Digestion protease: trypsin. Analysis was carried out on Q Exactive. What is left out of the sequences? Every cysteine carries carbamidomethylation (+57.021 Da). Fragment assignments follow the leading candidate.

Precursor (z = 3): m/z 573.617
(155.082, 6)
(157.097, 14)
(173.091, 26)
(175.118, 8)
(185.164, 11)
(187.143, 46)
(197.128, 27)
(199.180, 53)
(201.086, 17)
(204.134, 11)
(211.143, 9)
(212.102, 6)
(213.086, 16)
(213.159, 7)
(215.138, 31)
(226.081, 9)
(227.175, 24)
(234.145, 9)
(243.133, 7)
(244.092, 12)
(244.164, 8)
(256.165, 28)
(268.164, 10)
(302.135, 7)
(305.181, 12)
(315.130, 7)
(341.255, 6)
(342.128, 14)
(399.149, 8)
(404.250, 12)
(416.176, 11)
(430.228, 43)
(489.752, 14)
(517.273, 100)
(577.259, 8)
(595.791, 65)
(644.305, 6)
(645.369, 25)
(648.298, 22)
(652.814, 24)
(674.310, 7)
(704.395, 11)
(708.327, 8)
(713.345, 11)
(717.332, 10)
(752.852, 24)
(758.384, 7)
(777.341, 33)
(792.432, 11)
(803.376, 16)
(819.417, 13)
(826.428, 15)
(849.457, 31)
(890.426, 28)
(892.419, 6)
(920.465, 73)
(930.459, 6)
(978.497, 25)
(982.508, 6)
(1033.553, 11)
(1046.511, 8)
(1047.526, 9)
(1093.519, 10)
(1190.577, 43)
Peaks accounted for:
| m/z | ion |
|---|---|
| 175.118 | y1+ +R |
| 517.273 | y5+ |
| 645.369 | y6+ +K |
| 792.432 | y7+ +F |
| 849.457 | y8+ +G |
| 978.497 | y9+ +E |
| 489.752 | y9++ |
| 1093.519 | y10+ +D |
| 1190.577 | y11+ +P |
| 595.791 | y11++ |
| 652.814 | y12++ +N |
| 717.332 | y13++ +E |
| 752.852 | y14++ +A |
| 803.376 | y15++ +T |
| 215.138 | b2+ +IT |
| 644.305 | y12-NH3++ |
| 708.327 | y13-H2O++ |
| 197.128 | b2-H2O+ |
| 268.164 | b3-H2O+ |
| 187.143 | a2+ |
| 155.082 | internal TA-H2O |
| 173.091 | internal TA |
| 201.086 | internal AE |
| 212.102 | internal NP |
| 213.086 | internal PD |
| 226.081 | internal EN-H2O |
| 244.092 | internal EN |
| 302.135 | internal TAE |
| 315.130 | internal AEN |
| 342.128 | internal PDE |
| 399.149 | internal PDEG |
| 416.176 | internal TAEN |
| 674.310 | internal PDEGFK |
Call: ITAENPDEGFKPTSGR
Confidence: firm
Formula: C73H115N21O27
Calculated mass: 1717.8271 Da
Share of listed intensity explained: 56%
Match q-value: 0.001
Observed mass: 1717.829 Da
Residues whose order the peaks leave open: P12-G15